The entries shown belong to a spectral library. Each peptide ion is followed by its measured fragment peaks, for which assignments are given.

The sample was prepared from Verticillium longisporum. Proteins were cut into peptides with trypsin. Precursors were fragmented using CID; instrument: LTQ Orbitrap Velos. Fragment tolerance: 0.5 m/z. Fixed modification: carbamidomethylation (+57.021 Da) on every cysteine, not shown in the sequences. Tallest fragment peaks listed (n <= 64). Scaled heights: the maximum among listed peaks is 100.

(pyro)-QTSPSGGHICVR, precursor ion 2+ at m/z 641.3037
260.3   6.84
317.4   5.32
342.7   9.67
399.9   5.51 = y7²⁺
406.9   7.59
414.4   6.76
416.6   5.47
434.4   37.43 = y3
443.3   7.09 = y8²⁺
476.4   15.58
482.9   6.29
483.7   5.84
484.3   12.85 = b5
491.8   55.81 = y9²⁺
514.4   5.90
527.0   6.62
530.7   13.06
535.3   6.96 = y10²⁺
536.0   7.37
539.1   43.90
539.9   11.85
547.4   16.43 = y4
558.7   7.53
567.5   11.87
580.5   6.57 = b7-H2O
598.1   7.16
601.2   5.32
605.4   15.19
608.7   11.31
618.3   7.67
619.5   11.52
622.4   19.17
623.4   34.11
624.1   7.19
631.9   100.00 = precursor-H2O²⁺
632.6   37.21
656.1   7.23
684.4   10.99 = y5
701.4   9.17
735.3   17.14 = b8
741.6   8.45 = y6
742.8   5.36
786.3   6.82
798.6   28.34 = y7
802.4   15.21
803.4   19.12
804.4   20.52
817.5   5.67
848.5   9.48 = b9
849.5   5.31 = b9 13C
885.5   14.56 = y8
890.3   7.62
891.6   5.49
893.7   6.39
948.4   5.83
983.8   5.56
1016.4   5.32
1018.6   12.40
1019.5   8.57
1020.5   33.25
1107.5   11.38 = b11
1133.3   7.83
1134.0   9.56
1183.7   5.39
Probability: 99%

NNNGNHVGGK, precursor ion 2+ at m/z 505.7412
221.0   4.31
226.2   2.45
229.1   8.25 = b2
243.1   3.79 = y3-H2O
257.3   2.06
261.3   5.45 = y3
262.9   8.97
272.8   3.92
276.2   2.84
281.0   27.44
282.2   6.73
283.2   14.69
284.2   8.31
286.0   4.45
302.6   3.09
310.4   4.05
327.2   2.38
329.2   2.64
338.4   3.49
343.0   7.62 = b3
359.1   3.60
360.5   4.55
367.1   10.00
392.9   5.65
401.0   15.16
410.9   2.29
415.1   2.53
417.4   2.12
418.3   4.13
425.0   2.51
426.0   5.22
431.4   5.74
443.2   2.05
444.7   6.29
445.7   8.59
447.0   2.43
452.3   3.31
460.9   1.80
463.3   2.61
470.5   7.91
474.8   49.76
475.4   8.12
477.5   2.70
479.8   5.01
480.5   17.97
483.0   6.46
487.1   4.15
488.5   59.42
489.2   39.11
496.3   3.00
497.2   100.00
497.9   19.15
499.7   3.05
577.4   2.35
651.6   2.71
652.7   2.36
668.5   4.05
717.4   6.69
750.3   6.51 = b7
765.3   5.56 = y8-NH3
783.4   10.35
879.5   3.54
881.4   4.86
889.7   6.11
Probability: 98%

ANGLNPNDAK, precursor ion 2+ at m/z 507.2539
218.4   3.04
225.1   1.85
300.0   1.08
310.2   1.05
311.1   3.14
328.1   1.28
338.1   3.53 = b4-H2O
339.3   3.46
340.1   1.18
356.2   2.74 = b4
361.3   1.55
374.6   1.29
376.4   1.90
434.8   1.29
436.0   3.96
443.3   1.37
453.3   2.36 = b5-NH3
454.3   4.54
463.0   4.62
464.3   1.43
470.2   7.24 = b5
471.8   5.17 = y9²⁺
473.7   1.44
476.5   4.94
477.6   3.17
485.2   1.68
489.6   20.79
490.4   12.60
491.1   1.21
492.3   1.71
495.7   1.95
498.5   100.00 = precursor-H2O²⁺
499.3   4.29
500.5   1.21
544.3   18.92 = y5
545.1   4.79
587.3   1.07
598.6   3.27
647.1   1.47
658.3   31.59 = y6
659.4   5.69 = y6 13C
664.5   1.21
743.9   1.10
771.8   1.35
772.6   1.32
778.6   1.30
779.3   1.82
796.3   5.25 = b8
805.3   2.26
811.5   1.01
828.4   6.21 = y8
829.5   2.16 = y8 13C
867.4   2.16 = b9
907.5   1.46
Probability: 99%

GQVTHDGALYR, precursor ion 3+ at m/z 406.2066
129.2   10.64
185.0   3.85
186.1   8.42 = b2
237.2   4.80
261.4   6.15
274.2   5.83
276.0   4.91
277.3   3.63
290.3   4.15
291.3   9.64
299.6   6.13
300.7   6.75
334.2   6.01
338.3   11.57 = y2
339.3   6.53
340.6   3.70
344.0   6.46
348.5   7.46
355.8   3.84
357.7   5.18
361.6   6.14
362.3   5.89
366.1   4.31
369.6   3.94
371.4   7.07
375.0   10.10 = b8-H2O²⁺
376.0   4.86
378.5   12.70
379.5   7.65
382.4   3.71
384.0   12.63 = b8²⁺
385.2   9.56
386.7   7.53
387.3   15.36
388.3   42.75
389.3   20.32
393.0   4.49
394.4   34.57
395.2   9.91
396.9   100.00
398.0   9.99
400.0   9.00
417.9   11.75
431.2   3.93
432.2   4.18
440.4   3.63
451.3   6.93 = y3
466.9   17.50 = y8²⁺
481.9   4.09
499.3   6.99
507.4   18.14 = y9-H2O²⁺
516.3   56.79 = y9²⁺
517.0   4.12
522.6   6.32
525.7   3.96
528.4   3.69
547.3   12.89
559.6   3.47
571.8   10.73
592.4   4.24
598.5   8.57
624.3   3.84
652.8   3.65
664.5   4.87
Probability: 95%